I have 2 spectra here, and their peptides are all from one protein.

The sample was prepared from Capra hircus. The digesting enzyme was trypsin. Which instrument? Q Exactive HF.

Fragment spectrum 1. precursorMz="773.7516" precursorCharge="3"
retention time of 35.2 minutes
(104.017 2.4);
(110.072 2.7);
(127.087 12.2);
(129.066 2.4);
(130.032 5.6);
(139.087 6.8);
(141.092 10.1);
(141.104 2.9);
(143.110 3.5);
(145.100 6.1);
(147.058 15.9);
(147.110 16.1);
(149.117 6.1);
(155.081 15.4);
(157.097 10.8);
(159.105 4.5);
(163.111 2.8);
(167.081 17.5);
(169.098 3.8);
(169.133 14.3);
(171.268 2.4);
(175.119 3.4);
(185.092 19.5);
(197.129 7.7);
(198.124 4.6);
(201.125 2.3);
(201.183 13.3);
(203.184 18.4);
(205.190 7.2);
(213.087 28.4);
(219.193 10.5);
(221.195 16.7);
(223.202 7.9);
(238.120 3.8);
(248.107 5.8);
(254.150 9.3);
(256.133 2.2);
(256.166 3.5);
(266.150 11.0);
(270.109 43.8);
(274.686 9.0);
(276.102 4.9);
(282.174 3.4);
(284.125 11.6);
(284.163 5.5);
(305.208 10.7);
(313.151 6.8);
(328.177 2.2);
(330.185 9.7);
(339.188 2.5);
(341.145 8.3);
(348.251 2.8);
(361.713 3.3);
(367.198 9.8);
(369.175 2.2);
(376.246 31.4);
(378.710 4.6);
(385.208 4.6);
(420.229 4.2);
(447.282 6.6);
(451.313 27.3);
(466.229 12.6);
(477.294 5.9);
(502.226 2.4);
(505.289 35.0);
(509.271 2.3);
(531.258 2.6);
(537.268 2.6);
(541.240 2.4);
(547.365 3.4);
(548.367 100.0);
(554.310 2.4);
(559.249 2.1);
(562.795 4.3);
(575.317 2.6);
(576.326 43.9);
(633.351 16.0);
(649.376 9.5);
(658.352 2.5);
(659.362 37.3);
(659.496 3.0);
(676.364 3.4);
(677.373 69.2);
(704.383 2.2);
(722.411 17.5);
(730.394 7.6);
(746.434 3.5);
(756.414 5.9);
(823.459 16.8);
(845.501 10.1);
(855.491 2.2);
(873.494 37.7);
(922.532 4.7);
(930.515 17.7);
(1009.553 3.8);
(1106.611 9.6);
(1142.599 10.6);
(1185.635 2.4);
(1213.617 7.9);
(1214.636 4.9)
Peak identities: y_1+ (451.313); y_2+ (548.367); y_2++ (274.686); y_3+ (722.411); y_3++ (361.713); y_4+ (823.459); y_5+ (922.532); y_6+ (1009.553); y_7+ (1106.611); b_1+ (376.246); b_2+ (505.289); b_3+ (576.326); b_4+ (677.373); b_6+ (873.494); b_7+ (930.515); b_9+ (1142.599); b_10+ (1213.617); b_4-H2O+ (659.362); b_5-H2O+ (756.414); b_6-H2O+ (855.491); a_1+ (348.251); a_2+ (477.294); a_4+ (649.376); a_6+ (845.501); a_10+ (1185.635); internal GP-CO (127.087); internal GP (155.081); internal VG (157.097); internal PS-H2O (167.081); internal AP (169.098); internal PV-CO (169.133); internal PS (185.092); internal PV (197.129); internal PD (213.087); internal PVG (254.150); internal GPD (270.109); internal PDA (284.125); internal GPDA (341.145); internal VGPD (369.175); internal PSVT (385.208); internal PVGPD (466.229); internal PSVTC[Propionamide] (559.249)
Possible peptides:
1. [iTRAQ8plex]-AEATPVGPDAPSVTC[Propionamide]PK[iTRAQ8plex] | 90%

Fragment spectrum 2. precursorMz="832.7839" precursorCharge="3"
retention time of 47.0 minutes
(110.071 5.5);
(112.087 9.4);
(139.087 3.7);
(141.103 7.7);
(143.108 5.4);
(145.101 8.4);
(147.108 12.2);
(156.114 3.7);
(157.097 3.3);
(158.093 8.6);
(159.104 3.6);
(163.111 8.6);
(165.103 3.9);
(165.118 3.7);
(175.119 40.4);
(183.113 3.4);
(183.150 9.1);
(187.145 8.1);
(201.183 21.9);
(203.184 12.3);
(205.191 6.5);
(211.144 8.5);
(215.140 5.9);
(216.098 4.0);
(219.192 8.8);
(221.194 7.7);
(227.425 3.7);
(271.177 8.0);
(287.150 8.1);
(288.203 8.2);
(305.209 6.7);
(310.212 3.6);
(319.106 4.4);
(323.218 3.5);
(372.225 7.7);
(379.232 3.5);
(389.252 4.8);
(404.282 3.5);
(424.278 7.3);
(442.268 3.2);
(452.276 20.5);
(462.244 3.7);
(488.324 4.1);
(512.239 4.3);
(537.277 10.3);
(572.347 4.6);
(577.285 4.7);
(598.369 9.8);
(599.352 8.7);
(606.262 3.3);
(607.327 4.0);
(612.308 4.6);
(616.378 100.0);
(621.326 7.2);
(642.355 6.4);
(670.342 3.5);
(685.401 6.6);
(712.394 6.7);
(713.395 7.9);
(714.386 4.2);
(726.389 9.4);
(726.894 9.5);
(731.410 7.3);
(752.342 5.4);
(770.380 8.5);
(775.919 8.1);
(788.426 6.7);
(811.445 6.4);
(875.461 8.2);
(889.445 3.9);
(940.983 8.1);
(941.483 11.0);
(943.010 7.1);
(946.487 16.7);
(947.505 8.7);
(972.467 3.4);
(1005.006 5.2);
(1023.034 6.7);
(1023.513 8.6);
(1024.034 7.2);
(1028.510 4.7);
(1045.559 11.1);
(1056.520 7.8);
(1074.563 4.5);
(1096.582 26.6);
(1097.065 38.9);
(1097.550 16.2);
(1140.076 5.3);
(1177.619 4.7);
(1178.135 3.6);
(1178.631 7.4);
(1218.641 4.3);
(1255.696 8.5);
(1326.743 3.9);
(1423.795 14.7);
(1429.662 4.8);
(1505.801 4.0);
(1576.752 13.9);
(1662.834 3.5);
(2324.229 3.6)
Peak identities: y_1+ (175.119); y_2+ (288.203); y_3+ (389.252); y_4+ (488.324); y_5+ (616.378); y_6+ (731.410); y_7+ (788.426); y_8+ (875.461); y_9+ (946.487); y_10+ (1045.559); y_12+ (1255.696); y_13+ (1326.743); y_14+ (1423.795); y_14++ (712.394); y_18++ (943.010); y_19++ (1023.034); b_1+ (452.276); b_2+ (612.308); b_4+ (770.380); b_6++ (537.277); b_8++ (621.326); b_10++ (726.389); b_11++ (775.919); b_12++ (811.445); b_15++ (940.983); b_16++ (1005.006); y_1-NH3+ (158.093); y_2-NH3+ (271.177); y_3-NH3+ (372.225); y_5-H2O+ (598.369); y_5-NH3+ (599.352); y_6-H2O+ (713.395); y_6-NH3+ (714.386); b_6-NH3+ (1056.520); b_7-NH3++ (577.285); a_1+ (424.278); internal PL-CO (183.150); internal TL-CO (187.145); internal PL (211.144); internal TL (215.140); internal ASG (216.098); internal PLV (310.212); internal C[Carbamidomethyl]GT (319.106); internal PAPL (379.232); internal QVTL (442.268); internal GTFR (462.244); imm R-NH3 (112.087); b_10++ isotope (726.894); b_15++ isotope (941.483)
Possible peptides:
1. [iTRAQ8plex]-FC[Carbamidomethyl]GTFRPAPLVASGN[Deamidated]QVTLR | 99%

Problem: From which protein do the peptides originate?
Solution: Procollagen C-endopeptidase enhancer (PCOLCE, A0A8C2Y0C4).

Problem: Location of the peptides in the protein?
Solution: FCGTFRPAPLVASGNQVTLR (112-131), AEATPVGPDAPSVTCPK (339-355).

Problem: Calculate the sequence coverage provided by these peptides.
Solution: 37 out of 476 residues (8%).